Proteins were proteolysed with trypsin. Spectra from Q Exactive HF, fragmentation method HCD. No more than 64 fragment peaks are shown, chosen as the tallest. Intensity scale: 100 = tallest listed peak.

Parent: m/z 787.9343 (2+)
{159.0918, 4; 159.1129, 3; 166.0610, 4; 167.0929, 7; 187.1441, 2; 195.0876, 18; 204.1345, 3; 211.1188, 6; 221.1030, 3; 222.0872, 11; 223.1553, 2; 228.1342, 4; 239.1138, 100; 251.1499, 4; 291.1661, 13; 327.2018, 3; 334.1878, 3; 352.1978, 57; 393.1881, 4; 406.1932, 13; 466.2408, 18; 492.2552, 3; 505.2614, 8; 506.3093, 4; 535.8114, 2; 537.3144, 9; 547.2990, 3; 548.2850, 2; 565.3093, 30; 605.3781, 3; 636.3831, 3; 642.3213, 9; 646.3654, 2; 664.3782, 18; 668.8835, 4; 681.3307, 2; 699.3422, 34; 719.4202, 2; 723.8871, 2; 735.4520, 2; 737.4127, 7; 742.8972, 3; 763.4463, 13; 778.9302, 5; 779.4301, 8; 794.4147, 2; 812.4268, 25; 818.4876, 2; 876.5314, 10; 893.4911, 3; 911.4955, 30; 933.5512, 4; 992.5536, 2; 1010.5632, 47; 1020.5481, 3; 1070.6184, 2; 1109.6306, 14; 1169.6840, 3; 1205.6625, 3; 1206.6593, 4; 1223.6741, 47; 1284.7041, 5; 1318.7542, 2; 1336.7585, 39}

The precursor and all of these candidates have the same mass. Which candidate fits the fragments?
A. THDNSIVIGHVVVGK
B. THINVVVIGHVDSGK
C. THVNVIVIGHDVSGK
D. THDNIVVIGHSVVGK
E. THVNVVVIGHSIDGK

Pick B, THINVVVIGHVDSGK.

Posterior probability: 99%
Ion assignments:
y2+ 204.1345
y3+ 291.1661
y4+ 406.1932
y5+ 505.2614
y6+ 642.3213
y7+ 699.3422
y8+ 812.4268
y9+ 911.4955
y10+ 1010.5632
y11+ 1109.6306
y12+ 1223.6741
y13+ 1336.7585
y13++ 668.8835
y14++ 737.4127
b2+ 239.1138
b3+ 352.1978
b4+ 466.2408
b5+ 565.3093
b6+ 664.3782
b7+ 763.4463
b8+ 876.5314
b9+ 933.5512
b10+ 1070.6184
b10++ 535.8114
b11+ 1169.6840
b12+ 1284.7041
y7-H2O+ 681.3307
y8-H2O+ 794.4147
y9-H2O+ 893.4911
y10-H2O+ 992.5536
y12-H2O+ 1205.6625
y13-H2O+ 1318.7542
b2-H2O+ 221.1030
b3-H2O+ 334.1878
b5-H2O+ 547.2990
b5-NH3+ 548.2850
b6-H2O+ 646.3654
a2+ 211.1188
a5+ 537.3144
a6+ 636.3831
a7+ 735.4520
precursor-H2O++ 778.9302
precursor-NH3++ 779.4301
int GH-CO 167.0929
int GH 195.0876
int HI-CO 223.1553
int IN 228.1342
int HI 251.1499
int INV 327.2018
y12-H2O+ 13C 1206.6593